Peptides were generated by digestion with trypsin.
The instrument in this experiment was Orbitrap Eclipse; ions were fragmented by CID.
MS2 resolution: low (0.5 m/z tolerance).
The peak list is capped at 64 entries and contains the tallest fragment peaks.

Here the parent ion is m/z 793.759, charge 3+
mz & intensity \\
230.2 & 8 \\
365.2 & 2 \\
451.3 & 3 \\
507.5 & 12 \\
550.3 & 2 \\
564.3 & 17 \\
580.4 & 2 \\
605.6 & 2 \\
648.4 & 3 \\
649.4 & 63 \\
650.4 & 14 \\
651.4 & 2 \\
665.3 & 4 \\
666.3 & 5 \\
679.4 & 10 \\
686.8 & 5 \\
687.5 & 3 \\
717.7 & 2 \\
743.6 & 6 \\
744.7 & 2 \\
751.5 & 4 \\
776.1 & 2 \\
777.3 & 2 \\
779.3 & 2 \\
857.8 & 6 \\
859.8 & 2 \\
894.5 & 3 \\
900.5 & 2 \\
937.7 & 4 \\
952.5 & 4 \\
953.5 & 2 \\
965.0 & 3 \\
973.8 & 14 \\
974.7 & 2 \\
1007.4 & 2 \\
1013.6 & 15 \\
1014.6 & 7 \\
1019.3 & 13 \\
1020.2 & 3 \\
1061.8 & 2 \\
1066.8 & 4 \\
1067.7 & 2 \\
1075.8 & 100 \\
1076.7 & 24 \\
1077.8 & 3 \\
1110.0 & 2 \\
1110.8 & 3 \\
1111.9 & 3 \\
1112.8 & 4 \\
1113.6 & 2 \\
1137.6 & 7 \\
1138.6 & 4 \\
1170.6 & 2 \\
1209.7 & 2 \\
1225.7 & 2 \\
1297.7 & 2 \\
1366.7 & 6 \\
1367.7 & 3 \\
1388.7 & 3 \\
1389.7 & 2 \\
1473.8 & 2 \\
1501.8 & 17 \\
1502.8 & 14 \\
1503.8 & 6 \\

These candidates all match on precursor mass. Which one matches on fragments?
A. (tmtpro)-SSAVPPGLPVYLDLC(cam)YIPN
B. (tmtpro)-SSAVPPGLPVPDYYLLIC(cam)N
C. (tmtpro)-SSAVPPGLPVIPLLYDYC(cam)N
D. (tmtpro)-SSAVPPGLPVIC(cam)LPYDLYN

Chosen: A ((tmtpro)-SSAVPPGLPVYLDLC(cam)YIPN). Matching b and y ions: 13 for A, 8 for B, 8 for C and 9 for D.

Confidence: 99%
Fragment ions: 230.2 y2 | 451.3 a2 | 507.5 b8++ | 550.3 b3 | 605.6 b10++ | 649.4 b4 | 650.4 b4 M+1 | 666.3 y5 | 743.6 b12++ | 857.8 b14++ | 894.5 y7 | 900.5 b7 | 937.7 b15++ | 1013.6 b8 | 1014.6 b8 M+1 | 1019.3 b16++ | 1075.8 b17++ | 1170.6 y9 | 1209.7 b10 | 1366.7 y11 | 1367.7 y11 M+1